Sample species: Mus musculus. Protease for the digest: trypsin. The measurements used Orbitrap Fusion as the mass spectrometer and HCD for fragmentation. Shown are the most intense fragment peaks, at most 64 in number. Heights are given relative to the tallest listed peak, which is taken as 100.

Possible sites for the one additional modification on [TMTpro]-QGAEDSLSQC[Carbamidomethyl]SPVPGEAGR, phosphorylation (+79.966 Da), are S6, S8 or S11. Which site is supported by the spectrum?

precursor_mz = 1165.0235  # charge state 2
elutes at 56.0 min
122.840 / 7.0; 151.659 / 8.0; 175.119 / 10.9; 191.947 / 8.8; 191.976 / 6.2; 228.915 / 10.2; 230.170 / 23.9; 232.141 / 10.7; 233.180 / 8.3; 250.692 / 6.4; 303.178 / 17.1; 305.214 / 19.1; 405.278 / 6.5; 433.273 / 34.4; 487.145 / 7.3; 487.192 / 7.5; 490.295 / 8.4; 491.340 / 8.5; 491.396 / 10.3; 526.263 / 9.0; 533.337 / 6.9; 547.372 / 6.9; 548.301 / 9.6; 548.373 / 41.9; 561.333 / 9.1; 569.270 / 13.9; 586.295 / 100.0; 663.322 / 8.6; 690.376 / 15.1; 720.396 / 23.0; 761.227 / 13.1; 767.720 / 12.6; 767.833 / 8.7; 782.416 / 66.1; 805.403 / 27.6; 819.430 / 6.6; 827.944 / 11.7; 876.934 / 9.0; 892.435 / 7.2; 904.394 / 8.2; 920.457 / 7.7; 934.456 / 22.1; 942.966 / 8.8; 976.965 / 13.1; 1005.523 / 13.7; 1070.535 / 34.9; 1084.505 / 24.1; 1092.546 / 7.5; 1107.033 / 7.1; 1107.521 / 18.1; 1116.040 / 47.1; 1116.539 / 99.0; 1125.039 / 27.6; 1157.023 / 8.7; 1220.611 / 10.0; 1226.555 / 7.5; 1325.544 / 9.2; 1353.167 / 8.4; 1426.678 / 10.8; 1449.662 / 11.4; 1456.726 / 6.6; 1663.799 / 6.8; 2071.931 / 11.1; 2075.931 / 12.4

The modification is placed on S11, which gives [TMTpro]-QGAEDSLSQC[Carbamidomethyl]S[Phospho]PVPGEAGR. Putting the modification on S11 matches b8 at 1092.546 and b9 at 1220.611; putting it on S8 does not. With the modification on S11 there is a fit to b7 at 1005.523, b8 at 1092.546 and b9 at 1220.611; with it on S6 there is not.

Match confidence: confident, 99%
Identified fragments: 175.12 y1, 232.14 y2, 303.18 y3, 586.30 y6, 782.42 y8, 433.27 b1, 490.30 b2, 561.33 b3, 690.38 b4, 805.40 b5, 892.44 b6, 1005.52 b7, 1092.55 b8, 1220.61 b9, 569.27 y6-NH3, 1226.56 y12-H3PO4, 1426.68 y14-H3PO4, 1449.66 b11-H3PO4, 405.28 a1, 533.34 a3, 1116.04 parent-H3PO4(2+), 305.21 whole tag, 1116.54 parent-H3PO4(2+) M+1